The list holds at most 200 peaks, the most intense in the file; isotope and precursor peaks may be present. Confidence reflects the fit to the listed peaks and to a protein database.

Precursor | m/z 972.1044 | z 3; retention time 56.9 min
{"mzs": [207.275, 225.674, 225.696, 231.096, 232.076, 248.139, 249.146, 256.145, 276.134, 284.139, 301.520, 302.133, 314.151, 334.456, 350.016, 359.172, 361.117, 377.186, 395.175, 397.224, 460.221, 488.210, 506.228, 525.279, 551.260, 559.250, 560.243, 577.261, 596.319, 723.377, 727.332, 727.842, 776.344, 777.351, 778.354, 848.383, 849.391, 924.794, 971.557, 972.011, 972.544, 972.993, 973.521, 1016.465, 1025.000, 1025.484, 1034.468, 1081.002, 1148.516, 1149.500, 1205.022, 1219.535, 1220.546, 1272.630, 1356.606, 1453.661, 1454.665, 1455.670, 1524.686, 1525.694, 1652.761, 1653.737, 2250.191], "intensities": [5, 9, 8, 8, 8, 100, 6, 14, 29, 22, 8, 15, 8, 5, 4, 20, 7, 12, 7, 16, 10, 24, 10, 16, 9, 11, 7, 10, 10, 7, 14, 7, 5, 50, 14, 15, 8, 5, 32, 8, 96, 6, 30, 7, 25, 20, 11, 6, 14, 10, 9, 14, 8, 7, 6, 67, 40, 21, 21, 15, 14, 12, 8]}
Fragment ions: 551.260 (y4+) | 777.351 (y6+ +PE) | 848.383 (y7+ +A) | 1034.468 (y8+ +W) | 1148.516 (y9+ +N) | 1219.535 (y10+ +A) | 1356.606 (y11+ +H) | 1453.661 (y12+ +P) | 727.332 (y12++) | 1524.686 (y13+ +A) | 1652.761 (y14+ +Q) | 1025.000 (y17++ +PWL) | 1205.022 (y20++ +AC[Carbamidomethyl]E) | 276.134 (b2+ +[Carbamidomethyl]-AF) | 377.186 (b3+ +T) | 506.228 (b4+ +E) | 577.261 (b5+ +A) | 1016.465 (y8-H2O+) | 1081.002 (y18-NH3++) | 359.172 (b3-H2O+) | 488.210 (b4-H2O+) | 559.250 (b5-H2O+) | 248.139 (a2+) | 231.096 (int. TE) | 232.076 (int. AC[Carbamidomethyl]) | 256.145 (int. PW-CO) | 284.139 (int. PW) | 302.133 (int. TEA) | 361.117 (int. EAC[Carbamidomethyl]) | 397.224 (int. PWL) | 525.279 (int. PWLQ) | 596.319 (int. PWLQA) | 778.354 (y6+ M+1) | 849.391 (y7+ M+1) | 1220.546 (y10+ M+1) | 1454.665 (y12+ M+1) | 1455.670 (y12+ M+2) | 1525.694 (y13+ M+1)
Match: [Carbamidomethyl]-AFTEAC[Carbamidomethyl]EPWLQAPHANWAPENFDR - moderate, 70%
Neutral mass: 2913.291 Da

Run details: The sample was obtained from Streptomyces peucetius subsp. caesius. The peptides come from proteins digested with trypsin. Which instrument and fragmentation? Q Exactive HF and HCD.